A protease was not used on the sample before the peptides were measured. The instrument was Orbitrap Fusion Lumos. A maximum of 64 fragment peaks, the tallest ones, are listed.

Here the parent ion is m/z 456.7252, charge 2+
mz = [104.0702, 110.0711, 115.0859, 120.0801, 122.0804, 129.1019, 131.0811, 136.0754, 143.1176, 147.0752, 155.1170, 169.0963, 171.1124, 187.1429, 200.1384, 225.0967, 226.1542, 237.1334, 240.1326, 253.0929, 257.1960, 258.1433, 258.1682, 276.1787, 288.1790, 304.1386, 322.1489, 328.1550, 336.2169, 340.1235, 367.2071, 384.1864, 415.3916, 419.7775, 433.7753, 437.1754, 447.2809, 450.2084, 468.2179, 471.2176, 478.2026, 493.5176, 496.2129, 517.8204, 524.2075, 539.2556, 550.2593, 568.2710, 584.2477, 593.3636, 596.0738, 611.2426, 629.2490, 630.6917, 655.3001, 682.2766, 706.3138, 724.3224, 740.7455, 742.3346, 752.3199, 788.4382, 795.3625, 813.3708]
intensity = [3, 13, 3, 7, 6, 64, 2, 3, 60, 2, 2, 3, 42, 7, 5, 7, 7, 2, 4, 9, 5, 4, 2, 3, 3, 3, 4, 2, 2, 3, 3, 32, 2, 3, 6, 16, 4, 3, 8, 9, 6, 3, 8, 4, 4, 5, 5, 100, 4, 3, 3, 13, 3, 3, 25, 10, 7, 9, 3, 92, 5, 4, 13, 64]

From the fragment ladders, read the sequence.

The precursor appears at m/z 456.7252 with charge 2+; its neutral mass is 911.436 Da.

The y series is read from the C-terminus and starts from water plus a proton (19.018):
y ion 384.1864: +365.1686 = a gap, left open
y ion 471.2176: +87.0312 = S
y ion 568.2710: +97.0534 = P
y ion 655.3001: +87.0291 = S
y ion 742.3346: +87.0345 = S
y ion 813.3708: +71.0362 = A
From the final y ion to the whole peptide (MH+): 99.07 = V

We read the b series from the N-terminus, starting from a proton (1.007):
b2 171.1124: +170.1051 = perhaps A + V, or G + L/I (order unknown)
b3 258.1433: +87.0309 = S

These singly charged ions give only part of the sequence: VASSPS[365.1686 Da].

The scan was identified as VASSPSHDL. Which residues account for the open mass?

HDL weighs 365.170, for the gap of 365.1686.
Total: 911.435 Da calculated, 911.436 Da from the precursor.

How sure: 0.99
Fragment ions: 384.1864 (y3), 471.2176 (y4), 568.2710 (y5), 655.3001 (y6), 328.1550 (y6^2), 742.3346 (y7), 813.3708 (y8), 171.1124 (b2), 258.1433 (b3), 550.2593 (y5-H2O), 724.3224 (y7-H2O), 795.3625 (y8-H2O), 240.1326 (b3-H2O), 143.1176 (a2), 225.0967 (SH internal), 253.0929 (HD internal), 304.1386 (PSH-H2O internal), 322.1489 (PSH internal), 340.1235 (SHD internal), 437.1754 (PSHD internal), 110.0711 (imm. H)